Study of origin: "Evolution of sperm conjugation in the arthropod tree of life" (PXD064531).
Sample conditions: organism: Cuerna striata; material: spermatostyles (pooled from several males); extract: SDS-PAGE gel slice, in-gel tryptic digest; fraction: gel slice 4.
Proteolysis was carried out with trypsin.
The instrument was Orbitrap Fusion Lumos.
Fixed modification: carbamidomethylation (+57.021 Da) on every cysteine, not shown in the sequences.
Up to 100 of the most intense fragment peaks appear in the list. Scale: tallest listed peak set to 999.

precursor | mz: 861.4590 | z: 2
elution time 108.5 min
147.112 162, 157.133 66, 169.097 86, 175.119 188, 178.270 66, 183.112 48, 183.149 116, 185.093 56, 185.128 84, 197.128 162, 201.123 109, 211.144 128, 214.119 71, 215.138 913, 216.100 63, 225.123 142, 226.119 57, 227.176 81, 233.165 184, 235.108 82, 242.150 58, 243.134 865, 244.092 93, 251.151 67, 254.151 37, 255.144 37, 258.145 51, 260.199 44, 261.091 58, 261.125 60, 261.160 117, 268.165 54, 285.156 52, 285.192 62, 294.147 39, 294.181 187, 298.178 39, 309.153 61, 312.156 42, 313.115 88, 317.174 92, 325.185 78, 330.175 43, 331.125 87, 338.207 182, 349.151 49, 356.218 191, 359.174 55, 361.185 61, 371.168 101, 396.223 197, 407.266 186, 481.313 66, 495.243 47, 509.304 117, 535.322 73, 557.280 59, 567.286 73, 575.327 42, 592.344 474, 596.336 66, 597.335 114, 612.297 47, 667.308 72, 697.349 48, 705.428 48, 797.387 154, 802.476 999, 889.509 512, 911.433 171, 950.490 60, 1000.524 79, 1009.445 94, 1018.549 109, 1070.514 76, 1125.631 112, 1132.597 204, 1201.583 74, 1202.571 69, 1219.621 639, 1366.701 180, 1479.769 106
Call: EILFSNESPIGQLFK (confidence 99%)
Mods: none
Molecular formula: C80H124N18O24
Calculated mass: 1720.9036 Da
Error: -0.1 ppm
Share of listed intensity explained: 69%
Backbone bonds with an ion: 13 of 14
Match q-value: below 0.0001
Peak assignments:
ion	m/z
y1+	147.112
int PI-CO	183.149
int SP	185.093
int PI	211.144
a2+	215.138
int NE-CO	216.100
b2-H2O+	225.123
int IL	227.176
int LF-CO	233.165
int FS	235.108
int QL	242.150
b2+	243.134
int NE	244.092
int LF	261.160
int PIG	268.165
y2+	294.181
int SPI	298.178
int SNE-H2O	313.115
int SNE	331.125
b3-H2O+	338.207
int FSN	349.151
b3+	356.218
int PIGQ	396.223
y3+	407.266
int PIGQL	509.304
y4+	535.322
y5+	592.344
y6+	705.428
y7+	802.476
y8+	889.509
y9+	1018.549
y10+	1132.597
y11+	1219.621
y12+	1366.701
y13+	1479.769